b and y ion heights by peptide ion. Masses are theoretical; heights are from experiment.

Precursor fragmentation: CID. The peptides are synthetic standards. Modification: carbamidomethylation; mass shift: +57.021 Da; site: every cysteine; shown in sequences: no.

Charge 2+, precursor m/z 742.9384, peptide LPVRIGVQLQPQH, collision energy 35
381.188	33	y3
432.277	1	b8^2
466.314	4	b4
552.848	3	b10^2
579.398	3	b5
588.336	5	y10^2
601.374	2	b11^2
622.331	3	y5
636.419	3	b6
637.870	2	y11^2
665.404	4	b12^2
686.396	6	y12^2
735.488	7	b7
849.458	2	y7
863.546	8	b8
906.479	3	y8
976.630	14	b9
1019.563	3	y9
1104.689	100	b10
1175.664	1	y10
1201.742	1	b11
1329.800	22	b12

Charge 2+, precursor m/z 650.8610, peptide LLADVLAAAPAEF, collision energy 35
227.175	2	b2
295.129	3	y2
298.213	3	b3
413.239	3	b4
463.219	74	y4
512.308	11	b5
534.256	97	y5
605.293	26	y6
625.392	26	b6
676.330	20	y7
696.429	19	b7
767.466	100	b8
789.414	13	y8
838.503	79	b9
888.483	4	y9
935.556	1	b10
1003.509	3	y10
1006.593	6	b11
1135.636	22	b12

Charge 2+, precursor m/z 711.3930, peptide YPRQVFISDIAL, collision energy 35
203.139	1	y2
261.123	2	b2
316.223	9	y3
417.224	3	b3
431.250	2	y4
452.756	4	b7^2
496.272	2	b8^2
518.282	7	y5
545.283	8	b4
553.785	98	b9^2
581.335	4	y10^2
610.327	81	b10^2
629.861	2	y11^2
631.366	4	y6
644.352	12	b5
645.846	100	b11^2
778.435	4	y7
791.420	12	b6
904.504	38	b7
991.536	7	b8
1106.563	24	b9
1161.663	4	y10
1219.647	13	b10
1290.684	3	b11

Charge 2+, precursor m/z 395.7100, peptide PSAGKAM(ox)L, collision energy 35
132.102	1	y1
185.092	33	b2
256.129	6	b3
279.137	2	y2
313.151	2	b4
330.163	15	b7^2
350.174	4	y3
441.246	4	b5
478.269	1	y4
512.283	2	b6
535.291	25	y5
606.328	100	y6
659.318	2	b7
693.360	74	y7

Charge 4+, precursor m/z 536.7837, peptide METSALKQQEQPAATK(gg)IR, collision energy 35
175.119	1	y1
261.090	15	b2
288.203	12	y2
316.198	5	y4^2
351.716	5	y5^2
362.138	3	b3
435.761	39	y7^2
449.170	1	b4
461.916	1	y11^3
499.791	8	y8^2
504.614	3	y12^3
509.255	4	b9^2
520.207	6	b5
530.341	7	y3
564.312	2	y9^2
565.988	5	y14^3
573.777	6	b10^2
594.999	10	y15^3
619.644	3	b16^3
628.341	2	y10^2
628.681	100	y16^3
631.389	17	y4
633.291	4	b6
637.806	37	b11^2
671.696	22	y17^3
686.332	2	b12^2
692.371	1	y11^2
702.426	31	y5
721.851	5	b13^2
756.418	2	y12^2
757.369	6	b14^2
773.463	3	y6
807.893	1	b15^2
812.960	1	y13^2
870.516	14	y7
1146.546	1	b10

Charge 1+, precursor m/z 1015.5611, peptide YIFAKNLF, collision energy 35
424.223	10	b3
495.260	15	b4
521.308	12	y4
592.345	10	y5
623.355	12	b5
737.398	26	b6
739.414	13	y6
850.482	100	b7
852.498	1	y7